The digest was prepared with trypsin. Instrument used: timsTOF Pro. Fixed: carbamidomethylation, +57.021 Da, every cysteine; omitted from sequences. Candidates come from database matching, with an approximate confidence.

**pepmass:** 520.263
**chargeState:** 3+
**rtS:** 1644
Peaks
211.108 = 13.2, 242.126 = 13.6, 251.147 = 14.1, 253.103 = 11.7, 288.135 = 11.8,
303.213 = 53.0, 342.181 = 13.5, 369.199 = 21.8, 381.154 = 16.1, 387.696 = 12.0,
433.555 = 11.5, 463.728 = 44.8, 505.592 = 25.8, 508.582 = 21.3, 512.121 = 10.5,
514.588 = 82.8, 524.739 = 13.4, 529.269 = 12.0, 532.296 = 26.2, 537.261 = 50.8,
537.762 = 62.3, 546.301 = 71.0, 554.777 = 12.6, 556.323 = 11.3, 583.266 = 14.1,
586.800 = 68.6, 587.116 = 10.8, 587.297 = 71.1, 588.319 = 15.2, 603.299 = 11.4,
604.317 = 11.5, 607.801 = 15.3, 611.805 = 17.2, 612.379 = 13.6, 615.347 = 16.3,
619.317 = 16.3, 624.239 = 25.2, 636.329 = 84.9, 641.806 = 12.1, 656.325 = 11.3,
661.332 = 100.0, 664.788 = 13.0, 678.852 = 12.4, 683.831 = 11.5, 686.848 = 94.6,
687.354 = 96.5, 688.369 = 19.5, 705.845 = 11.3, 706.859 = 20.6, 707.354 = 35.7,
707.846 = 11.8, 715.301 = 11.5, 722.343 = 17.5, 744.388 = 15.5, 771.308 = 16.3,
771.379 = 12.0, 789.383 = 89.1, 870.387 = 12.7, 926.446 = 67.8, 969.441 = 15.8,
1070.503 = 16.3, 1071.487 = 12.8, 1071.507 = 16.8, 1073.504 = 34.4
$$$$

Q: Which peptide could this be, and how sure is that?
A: WTVVFHQDQDKR
Confidence: 0.99

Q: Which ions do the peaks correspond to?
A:
288.135,b2
303.213,y2
369.199,b3-H2O
381.154,internal HQD
463.728,y7++
514.588,p-NH3+++
529.269,y4-NH3
537.261,y8++
537.762,y8++ iso1
546.301,y4
586.800,y9++
587.297,y9++ iso1
636.329,y10++
661.332,y5
683.831,b11-H2O++
686.848,y11++
687.354,y11++ iso1
771.379,y6-H2O
789.383,y6
926.446,y7
1073.504,y8

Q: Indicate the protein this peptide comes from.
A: Diacylglycerol kinase (EDS130_LOCUS1522, A0A813NBX1, Adineta ricciae), residues 858 to 869 (not unique: other genes encoding it, 14).

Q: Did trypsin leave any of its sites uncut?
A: 1 missed: after K11.

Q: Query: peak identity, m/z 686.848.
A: Assignment for m/z 686.848: y11++, i.e. the last 11 residues (TVVFHQDQDKR), charge 2+.